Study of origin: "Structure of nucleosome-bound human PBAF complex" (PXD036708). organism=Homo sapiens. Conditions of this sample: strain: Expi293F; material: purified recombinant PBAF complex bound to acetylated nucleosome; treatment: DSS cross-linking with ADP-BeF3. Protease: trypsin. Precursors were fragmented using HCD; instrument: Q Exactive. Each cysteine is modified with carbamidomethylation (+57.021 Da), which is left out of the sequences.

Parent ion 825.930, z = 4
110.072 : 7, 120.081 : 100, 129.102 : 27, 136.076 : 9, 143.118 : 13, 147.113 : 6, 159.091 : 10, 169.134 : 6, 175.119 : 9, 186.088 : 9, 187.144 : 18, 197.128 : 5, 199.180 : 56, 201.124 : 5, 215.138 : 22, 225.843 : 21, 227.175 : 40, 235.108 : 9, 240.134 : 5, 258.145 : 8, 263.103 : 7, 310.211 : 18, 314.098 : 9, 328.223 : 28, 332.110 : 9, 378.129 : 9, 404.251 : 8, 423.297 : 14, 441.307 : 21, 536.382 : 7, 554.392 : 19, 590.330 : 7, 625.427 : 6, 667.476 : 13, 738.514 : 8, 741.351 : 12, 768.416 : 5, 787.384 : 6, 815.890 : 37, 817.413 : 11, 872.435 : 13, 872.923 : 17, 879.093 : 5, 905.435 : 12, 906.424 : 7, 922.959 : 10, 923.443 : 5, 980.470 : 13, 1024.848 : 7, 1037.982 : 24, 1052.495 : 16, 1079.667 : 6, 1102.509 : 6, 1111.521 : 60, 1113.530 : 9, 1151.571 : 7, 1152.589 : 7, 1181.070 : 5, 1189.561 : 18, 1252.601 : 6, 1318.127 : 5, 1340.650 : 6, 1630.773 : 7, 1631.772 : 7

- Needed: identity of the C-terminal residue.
  Lysine, i.e. K.

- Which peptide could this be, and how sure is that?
  IITLLLANAGVFDDTLGSFSTVFGEEWKEK
ID confidence: 0.99

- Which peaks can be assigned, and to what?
  y1 147.11, y3 404.25, y4 590.33, y7 905.44, y8 1052.50, y9 1151.57, y13++ 787.38, y14 1630.77, y14++ 815.89, y15++ 872.44, y16++ 922.96, y17++ 980.47, y18++ 1037.98, y19++ 1111.52, y19+++ 741.35, y21++ 1189.56, b2 227.18, b3 328.22, b4 441.31, b5 554.39, b6 667.48, b7 738.51, y1-H2O 129.10, y2-H2O 258.15, y19-H2O++ 1102.51, b3-H2O 310.21, b4-H2O 423.30, b5-H2O 536.38, a2 199.18, int AN 186.09, int IT-CO 187.14, int IT-H2O 197.13, int TV 201.12, int IT 215.14, int SF 235.11, int FD 263.10, int DDT-H2O 314.10, int DDT 332.11, int FDD 378.13, imm F 120.08, imm W 159.09, y14 iso1 1631.77

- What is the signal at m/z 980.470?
  At m/z 980.470: y17++, corresponding to the last 17 residues (DTLGSFSTVFGEEWKEK), charge 2+.

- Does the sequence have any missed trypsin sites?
  The missed-cleavage count is 1, with no cut after K28.